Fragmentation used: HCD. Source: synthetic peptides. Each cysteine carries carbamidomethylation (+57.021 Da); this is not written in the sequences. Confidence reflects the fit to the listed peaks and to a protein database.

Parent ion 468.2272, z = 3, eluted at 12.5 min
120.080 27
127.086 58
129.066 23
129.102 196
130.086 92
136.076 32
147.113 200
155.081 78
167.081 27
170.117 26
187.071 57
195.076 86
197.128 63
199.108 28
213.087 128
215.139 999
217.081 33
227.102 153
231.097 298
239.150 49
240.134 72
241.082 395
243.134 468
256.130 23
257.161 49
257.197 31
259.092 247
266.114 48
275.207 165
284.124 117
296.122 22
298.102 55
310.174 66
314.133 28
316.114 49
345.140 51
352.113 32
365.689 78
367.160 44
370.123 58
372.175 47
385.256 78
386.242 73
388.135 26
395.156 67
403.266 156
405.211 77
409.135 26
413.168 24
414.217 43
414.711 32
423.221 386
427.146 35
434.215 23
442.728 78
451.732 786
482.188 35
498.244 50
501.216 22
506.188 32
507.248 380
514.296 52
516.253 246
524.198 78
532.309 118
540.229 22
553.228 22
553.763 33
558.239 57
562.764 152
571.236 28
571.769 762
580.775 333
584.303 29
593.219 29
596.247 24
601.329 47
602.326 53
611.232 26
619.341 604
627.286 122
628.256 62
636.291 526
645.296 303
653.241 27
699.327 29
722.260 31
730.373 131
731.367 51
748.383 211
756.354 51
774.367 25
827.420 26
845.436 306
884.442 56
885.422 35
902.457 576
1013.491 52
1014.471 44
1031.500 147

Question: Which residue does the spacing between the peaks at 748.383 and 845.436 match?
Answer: The difference is 97.053, which corresponds to proline (P), residue mass 97.053.

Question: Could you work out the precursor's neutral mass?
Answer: It is 1401.660 Da, since (m/z − 1.00728) × 3 gives that value.

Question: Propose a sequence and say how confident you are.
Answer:
1) LEEEGPESEQKK (firm)

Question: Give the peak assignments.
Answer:
147.113	y1 +K
275.207	y2 +K
403.266	y3 +Q
532.309	y4 +E
619.341	y5 +S
310.174	y5^2
748.383	y6 +E
845.436	y7 +P
423.221	y7^2
902.457	y8 +G
451.732	y8^2
1031.500	y9 +E
516.253	y9^2
580.775	y10^2 +E
645.296	y11^2 +E
243.134	b2 +LE
372.175	b3 +E
501.216	b4 +E
558.239	b5 +G
129.102	y1-H2O
130.086	y1-NH3
257.197	y2-H2O
385.256	y3-H2O
386.242	y3-NH3
514.296	y4-H2O
601.329	y5-H2O
730.373	y6-H2O
365.689	y6-H2O^2
827.420	y7-H2O
414.217	y7-H2O^2
414.711	y7-NH3^2
884.442	y8-H2O
442.728	y8-H2O^2
1013.491	y9-H2O
1014.471	y9-NH3
507.248	y9-H2O^2
571.769	y10-H2O^2
636.291	y11-H2O^2
540.229	b5-H2O
215.139	a2
127.086	int. GP-CO
155.081	int. GP
187.071	int. EG
199.108	int. PE-CO
217.081	int. ES
227.102	int. PE
231.097	int. EE-CO
241.082	int. EE-H2O
257.161	int. QK
259.092	int. EE
266.114	int. EGP-H2O
284.124	int. EGP
296.122	int. PES-H2O
298.102	int. EEG-H2O
314.133	int. PES
316.114	int. EEG
345.140	int. SEQ
370.123	int. EEE-H2O
388.135	int. EEE
413.168	int. EEGP
571.236	int. PESEQ
699.327	int. PESEQK

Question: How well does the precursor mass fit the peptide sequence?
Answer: The calculated m/z is 468.2281, so the error is -1.8 ppm.

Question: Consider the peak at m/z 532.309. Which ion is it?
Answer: m/z 532.309 is y4: the last 4 residues (EQKK), charge 1+.

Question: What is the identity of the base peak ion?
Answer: The ion a2 gives the peak at m/z 215.139; it corresponds to the first 2 residues (LE), charge 1+, minus CO.

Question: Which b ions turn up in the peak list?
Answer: b2, b3, b4 and b5.